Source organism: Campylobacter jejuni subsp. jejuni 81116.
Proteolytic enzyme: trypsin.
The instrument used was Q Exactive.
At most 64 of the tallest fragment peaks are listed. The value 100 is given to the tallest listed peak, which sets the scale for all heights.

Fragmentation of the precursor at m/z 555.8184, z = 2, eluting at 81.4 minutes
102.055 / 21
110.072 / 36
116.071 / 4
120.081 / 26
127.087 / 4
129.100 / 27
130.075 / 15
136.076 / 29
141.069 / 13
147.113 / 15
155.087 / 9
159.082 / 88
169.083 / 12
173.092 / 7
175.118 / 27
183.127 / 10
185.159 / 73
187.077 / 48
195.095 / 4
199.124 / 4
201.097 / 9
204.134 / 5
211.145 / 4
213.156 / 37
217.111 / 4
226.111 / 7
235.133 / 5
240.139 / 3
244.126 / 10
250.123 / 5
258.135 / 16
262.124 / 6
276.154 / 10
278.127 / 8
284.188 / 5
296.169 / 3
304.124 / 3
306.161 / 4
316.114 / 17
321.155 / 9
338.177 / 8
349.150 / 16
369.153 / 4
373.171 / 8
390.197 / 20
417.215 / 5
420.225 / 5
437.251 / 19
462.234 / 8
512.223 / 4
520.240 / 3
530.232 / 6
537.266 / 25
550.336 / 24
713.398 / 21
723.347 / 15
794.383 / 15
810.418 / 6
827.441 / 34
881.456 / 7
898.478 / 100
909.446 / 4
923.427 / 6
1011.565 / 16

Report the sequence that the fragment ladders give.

The precursor m/z of 555.8184 at charge 2+ translates to a neutral mass of 1109.622 Da.

The y series is read from the C-terminus and starts from water plus a proton (19.018):
y1 175.118: +156.100 = R
y3 437.251: +262.133 = a gap that could be V + Y
y4 550.336: +113.085 = L/I
y5 713.398: +163.062 = Y
y6 827.441: +114.043 = N
y7 898.478: +71.037 = A
y8 1011.565: +113.087 = L/I
Intact peptide (MH+) less the final y ion: 99.06 = V

Together the steps give VLANYL[262.133]R, with each open stretch written as its mass. Mass does not tell L from I, so L stands for either.

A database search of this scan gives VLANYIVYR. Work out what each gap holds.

VY accounts for the 262.133 gap (calc. 262.132).
Calculated mass 1109.623 Da; observed 1109.622 Da.

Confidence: 0.99
Peak identities:
imm(Y)	136.08
y1	175.12
y2-NH3	321.16
internal-ANY	349.15
y3-NH3	420.23
y3	437.25
internal-LANY	462.23
y4	550.34
y5	713.40
y6-NH3	810.42
y6	827.44
y7-NH3	881.46
y7	898.48
y8	1011.57